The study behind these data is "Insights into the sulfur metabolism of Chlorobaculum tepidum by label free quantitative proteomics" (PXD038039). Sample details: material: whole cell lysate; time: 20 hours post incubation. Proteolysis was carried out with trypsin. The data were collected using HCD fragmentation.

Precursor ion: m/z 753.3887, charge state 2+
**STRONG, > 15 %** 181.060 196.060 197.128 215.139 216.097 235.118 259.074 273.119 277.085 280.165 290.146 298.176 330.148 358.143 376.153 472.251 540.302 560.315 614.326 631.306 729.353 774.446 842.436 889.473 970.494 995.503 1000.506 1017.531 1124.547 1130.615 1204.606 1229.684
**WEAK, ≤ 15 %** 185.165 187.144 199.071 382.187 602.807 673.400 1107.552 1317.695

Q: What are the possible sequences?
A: {"EM(+15.99)VIQDTLGNITR": "firm"}

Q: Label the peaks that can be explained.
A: b_2-18 at 259.074 | b_2 at 277.085 | b_3-18 at 358.143 | b_3 at 376.153 | y_5 at 560.315 | y_6 at 673.400 | y_7 at 774.446 | y_8 at 889.473 | y_9-17 at 1000.506 | y_9 at 1017.531 | y_10 at 1130.615 | y_11 at 1229.684
Likely also present: SQGQPVTIELPHQIDAAPAER/3 at m/z 753.05, with b_2 at 216.097 | b_3 at 273.119 | y_4 at 472.251 | y_6 at 614.326 | y_7 at 729.353 | y_8 at 842.436 | y_9 at 970.494 | y_10 at 1107.552 | y_11 at 1204.606 | y_12 at 1317.695